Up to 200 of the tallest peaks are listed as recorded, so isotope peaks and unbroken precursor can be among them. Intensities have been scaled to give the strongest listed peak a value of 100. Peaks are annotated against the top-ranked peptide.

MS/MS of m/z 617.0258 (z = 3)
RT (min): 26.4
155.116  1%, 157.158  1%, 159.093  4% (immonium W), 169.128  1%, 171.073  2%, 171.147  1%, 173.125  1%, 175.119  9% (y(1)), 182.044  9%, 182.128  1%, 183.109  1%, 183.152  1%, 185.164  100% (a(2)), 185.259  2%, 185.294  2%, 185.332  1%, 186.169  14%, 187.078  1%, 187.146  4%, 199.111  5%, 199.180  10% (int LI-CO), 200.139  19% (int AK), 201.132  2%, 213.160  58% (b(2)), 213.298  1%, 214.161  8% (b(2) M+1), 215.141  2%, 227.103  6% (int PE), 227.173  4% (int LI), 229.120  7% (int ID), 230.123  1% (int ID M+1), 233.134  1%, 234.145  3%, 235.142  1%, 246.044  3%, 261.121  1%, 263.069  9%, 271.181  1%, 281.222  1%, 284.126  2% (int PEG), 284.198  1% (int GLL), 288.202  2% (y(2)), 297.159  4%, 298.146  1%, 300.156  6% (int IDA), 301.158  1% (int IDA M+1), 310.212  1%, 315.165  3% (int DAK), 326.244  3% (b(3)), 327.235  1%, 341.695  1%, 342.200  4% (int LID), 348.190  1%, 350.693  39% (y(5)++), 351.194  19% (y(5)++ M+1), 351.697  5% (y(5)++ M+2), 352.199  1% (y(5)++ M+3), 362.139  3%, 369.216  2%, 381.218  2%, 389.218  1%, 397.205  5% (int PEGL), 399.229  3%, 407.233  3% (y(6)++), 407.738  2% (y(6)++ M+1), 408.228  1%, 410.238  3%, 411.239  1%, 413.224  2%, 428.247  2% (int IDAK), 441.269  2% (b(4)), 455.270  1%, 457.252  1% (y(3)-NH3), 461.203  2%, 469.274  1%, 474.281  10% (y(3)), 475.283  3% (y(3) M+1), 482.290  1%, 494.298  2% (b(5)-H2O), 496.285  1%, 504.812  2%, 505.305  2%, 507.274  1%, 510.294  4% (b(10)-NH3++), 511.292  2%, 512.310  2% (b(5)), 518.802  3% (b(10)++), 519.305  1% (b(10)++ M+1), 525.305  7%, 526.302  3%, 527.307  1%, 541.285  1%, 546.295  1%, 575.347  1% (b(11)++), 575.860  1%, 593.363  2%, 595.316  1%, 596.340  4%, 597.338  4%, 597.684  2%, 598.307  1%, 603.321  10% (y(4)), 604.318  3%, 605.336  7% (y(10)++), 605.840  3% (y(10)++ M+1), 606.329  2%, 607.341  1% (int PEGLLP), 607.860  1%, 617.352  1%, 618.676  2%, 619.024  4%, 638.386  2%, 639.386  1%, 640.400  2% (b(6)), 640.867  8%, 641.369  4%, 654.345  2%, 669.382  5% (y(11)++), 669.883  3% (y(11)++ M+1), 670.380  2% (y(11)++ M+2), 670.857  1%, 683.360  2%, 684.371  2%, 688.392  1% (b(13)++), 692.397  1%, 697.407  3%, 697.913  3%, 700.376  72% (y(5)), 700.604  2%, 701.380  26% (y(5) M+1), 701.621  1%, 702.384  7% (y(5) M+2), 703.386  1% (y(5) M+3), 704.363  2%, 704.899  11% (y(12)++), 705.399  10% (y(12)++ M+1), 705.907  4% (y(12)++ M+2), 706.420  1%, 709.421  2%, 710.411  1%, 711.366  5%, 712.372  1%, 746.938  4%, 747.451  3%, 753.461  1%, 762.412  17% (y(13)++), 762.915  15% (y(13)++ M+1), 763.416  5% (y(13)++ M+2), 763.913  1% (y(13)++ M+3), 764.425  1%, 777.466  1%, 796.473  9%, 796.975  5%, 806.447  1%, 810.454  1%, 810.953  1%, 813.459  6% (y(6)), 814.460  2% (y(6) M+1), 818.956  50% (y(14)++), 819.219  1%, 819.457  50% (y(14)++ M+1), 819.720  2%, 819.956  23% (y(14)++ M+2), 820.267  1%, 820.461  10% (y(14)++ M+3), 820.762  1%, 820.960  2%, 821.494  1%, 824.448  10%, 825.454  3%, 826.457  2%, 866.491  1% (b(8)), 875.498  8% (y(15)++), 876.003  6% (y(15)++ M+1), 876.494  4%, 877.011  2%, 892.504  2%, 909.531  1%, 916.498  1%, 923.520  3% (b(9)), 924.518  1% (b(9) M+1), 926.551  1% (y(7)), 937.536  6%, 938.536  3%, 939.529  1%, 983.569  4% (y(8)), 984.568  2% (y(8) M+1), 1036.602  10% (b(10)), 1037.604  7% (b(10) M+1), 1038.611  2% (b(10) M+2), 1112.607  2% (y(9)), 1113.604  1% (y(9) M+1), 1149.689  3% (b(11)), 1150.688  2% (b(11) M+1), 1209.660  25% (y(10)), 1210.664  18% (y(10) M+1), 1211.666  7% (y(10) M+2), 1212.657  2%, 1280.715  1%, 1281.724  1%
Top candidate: VLIDAKPEGLLPEWLR
ID confidence: confident
Other possibilities: none in contention
PTMs: none
Monoisotopic mass: 1848.0509 Da
Share of listed intensity explained: 74%
Bonds covered: 15 of 15
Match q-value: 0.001
Protein match: Chaperone protein HtpG (htpG, B2UP42)
Order not fixed by the main ion series: none

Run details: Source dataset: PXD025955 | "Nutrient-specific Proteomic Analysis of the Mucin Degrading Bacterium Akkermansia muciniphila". The sample derives from Akkermansia muciniphila ATCC BAA-835. Experimental condition: strain: ATCC BAA-835; material: whole cells. The digest was prepared with trypsin.